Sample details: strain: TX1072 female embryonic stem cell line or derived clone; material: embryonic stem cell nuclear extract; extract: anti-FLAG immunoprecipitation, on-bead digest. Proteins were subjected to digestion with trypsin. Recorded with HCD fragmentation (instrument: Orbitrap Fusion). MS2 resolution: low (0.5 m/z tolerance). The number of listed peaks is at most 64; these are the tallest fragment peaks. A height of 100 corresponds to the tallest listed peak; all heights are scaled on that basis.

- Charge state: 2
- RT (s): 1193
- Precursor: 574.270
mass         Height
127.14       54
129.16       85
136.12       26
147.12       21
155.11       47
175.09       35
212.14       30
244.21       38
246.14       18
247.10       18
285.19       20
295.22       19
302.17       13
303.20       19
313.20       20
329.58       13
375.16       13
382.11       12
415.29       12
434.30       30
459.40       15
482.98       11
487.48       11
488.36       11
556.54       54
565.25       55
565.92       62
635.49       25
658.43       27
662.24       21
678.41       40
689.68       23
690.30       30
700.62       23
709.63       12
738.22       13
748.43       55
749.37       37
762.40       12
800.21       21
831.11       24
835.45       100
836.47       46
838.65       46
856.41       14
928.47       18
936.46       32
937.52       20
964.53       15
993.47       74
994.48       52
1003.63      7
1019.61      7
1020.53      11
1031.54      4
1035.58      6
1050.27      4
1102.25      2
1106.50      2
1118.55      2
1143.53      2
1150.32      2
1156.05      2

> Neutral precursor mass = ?
A neutral mass of 1146.525 Da follows from (m/z − 1.00728) × 2.

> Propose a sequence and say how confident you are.
1) GPGTSWQMQR [very high]

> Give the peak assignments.
127.14: a2 | 155.11: b2 | 175.09: y1 | 212.14: b3 | 285.19: a4 or y2-H2O | 295.22: b4-H2O | 303.20: y2 | 313.20: b4 | 382.11: b5-H2O | 434.30: y3 | 565.25: precursor-H2O^2 | 748.43: y5 | 835.45: y6 | 836.47: y6 M+1 | 936.46: y7 | 937.52: y7 M+1 | 993.47: y8 | 994.48: y8 M+1